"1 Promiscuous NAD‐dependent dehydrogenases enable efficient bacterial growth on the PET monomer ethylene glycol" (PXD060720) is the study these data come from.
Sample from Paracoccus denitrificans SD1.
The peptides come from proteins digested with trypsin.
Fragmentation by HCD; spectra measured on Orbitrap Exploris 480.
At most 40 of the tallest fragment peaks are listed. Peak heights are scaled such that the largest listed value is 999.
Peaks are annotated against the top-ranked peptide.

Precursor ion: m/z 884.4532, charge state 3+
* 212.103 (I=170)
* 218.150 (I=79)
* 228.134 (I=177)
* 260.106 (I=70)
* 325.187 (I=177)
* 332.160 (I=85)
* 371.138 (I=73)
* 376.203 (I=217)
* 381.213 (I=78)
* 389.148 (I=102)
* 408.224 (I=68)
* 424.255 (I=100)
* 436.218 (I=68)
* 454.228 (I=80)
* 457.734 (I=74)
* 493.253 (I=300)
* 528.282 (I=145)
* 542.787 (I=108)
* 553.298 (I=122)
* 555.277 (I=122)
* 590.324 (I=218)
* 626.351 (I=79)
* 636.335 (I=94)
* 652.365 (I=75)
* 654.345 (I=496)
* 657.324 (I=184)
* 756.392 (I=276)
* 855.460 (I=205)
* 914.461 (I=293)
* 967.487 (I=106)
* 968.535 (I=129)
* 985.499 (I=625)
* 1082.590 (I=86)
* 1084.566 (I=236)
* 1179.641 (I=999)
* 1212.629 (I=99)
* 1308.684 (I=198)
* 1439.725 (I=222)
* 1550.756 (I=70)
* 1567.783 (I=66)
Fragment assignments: 212.103 (PN internal), 218.150 (y2), 228.134 (VQ internal), 260.106 (QM internal), 325.187 (PNL internal), 332.160 (PYA internal), 371.138 (QME-H2O internal), 381.213 (y3), 389.148 (QME internal), 424.255 (PNLV internal), 454.228 (EPNL internal), 528.282 (y4), 553.298 (PALGDV internal), 555.277 (b6), 590.324 (y10++), 626.351 (a7), 636.335 (b7-H2O), 652.365 (PNLVVE internal), 654.345 (b7), 657.324 (y5), 756.392 (y6), 855.460 (y7), 914.461 (b9), 967.487 (b10-H2O), 985.499 (b10), 1082.590 (y9), 1084.566 (b11), 1179.641 (y10), 1212.629 (b12), 1308.684 (y11), 1439.725 (y12), 1550.756 (y13-NH3), 1567.783 (y13)
Possible peptides:
#1 TPALGDVPYAVQMEPNLVVEFYAK: strong
#2 PTALGDVPYAVQMEPNLVVEFYAK: very weak
Modifications: none
Chemical formula: C123H187N27O36S
Monoisotopic mass: 2650.3353 Da
Precursor error: +0.9 ppm
Matched intensity: 87%
Cleavages seen: 15 of 23
Observed mass: 2650.338 Da
Order not fixed by the main ion series: T1-D6, P8-Y9, N16-L17, A23-K24